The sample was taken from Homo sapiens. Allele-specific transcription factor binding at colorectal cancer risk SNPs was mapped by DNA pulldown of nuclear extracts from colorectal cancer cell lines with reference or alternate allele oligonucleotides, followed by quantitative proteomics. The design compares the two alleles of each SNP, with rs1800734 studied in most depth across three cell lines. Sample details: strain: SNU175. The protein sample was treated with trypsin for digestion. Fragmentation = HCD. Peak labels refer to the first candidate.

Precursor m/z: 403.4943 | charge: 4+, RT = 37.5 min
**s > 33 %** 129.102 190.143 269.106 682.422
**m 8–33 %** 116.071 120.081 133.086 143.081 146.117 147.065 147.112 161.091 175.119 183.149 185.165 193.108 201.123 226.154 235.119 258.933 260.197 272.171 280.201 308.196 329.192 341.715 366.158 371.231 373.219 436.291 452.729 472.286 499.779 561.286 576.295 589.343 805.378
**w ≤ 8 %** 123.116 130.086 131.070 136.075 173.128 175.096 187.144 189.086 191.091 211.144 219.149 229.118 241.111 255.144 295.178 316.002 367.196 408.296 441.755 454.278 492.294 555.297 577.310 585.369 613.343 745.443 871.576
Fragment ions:
175.119 → y1 +R
272.171 → y2 +P
373.219 → y3 +T
472.286 → y4 +V
585.369 → y5 +L
682.422 → y6 +P
341.715 → y6²⁺
269.106 → b2 +HM
366.158 → b3 +P
576.295 → b5 +PL
255.144 → y2-NH3
454.278 → y4-H2O
241.111 → a2
308.196 → PPL internal
436.291 → PPLK internal
Call: HMPPLKPKPLVTPR
Assignment confidence: 99%
Other contenders: nothing close
PTMs: none | Elemental formula: C75H127N21O16S | Share of listed intensity explained: 31% | Source protein: Ras-responsive element-binding protein 1 (RREB1, Q92766) | Location: 503-516 | Taxon: Homo sapiens | Residues whose order the peaks leave open: H1-M2, P4-L5, K6-K8